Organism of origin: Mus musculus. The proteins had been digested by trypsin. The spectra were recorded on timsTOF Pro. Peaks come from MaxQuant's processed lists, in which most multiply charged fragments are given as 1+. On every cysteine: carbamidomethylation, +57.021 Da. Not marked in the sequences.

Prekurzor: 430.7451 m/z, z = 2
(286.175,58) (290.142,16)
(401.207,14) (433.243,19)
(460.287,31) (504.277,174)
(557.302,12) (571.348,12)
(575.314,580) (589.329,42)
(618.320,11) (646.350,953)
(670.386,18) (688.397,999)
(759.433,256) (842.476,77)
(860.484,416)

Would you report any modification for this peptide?
Modified: yes (hydroxyisobutyrylation on K5).

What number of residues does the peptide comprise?
The peptide is 7 residues long.

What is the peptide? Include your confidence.
TALAK(hib)DR
Probability: 90%
Competing matches: none

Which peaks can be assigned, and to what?
b3: 286.175
y2: 290.142
y3: 504.277
y4-H2O: 557.302
b5: 571.348
y4: 575.314
y5-H2O: 670.386
y5: 688.397
y6: 759.433
precursor: 860.484

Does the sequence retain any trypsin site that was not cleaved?
No missed cleavages.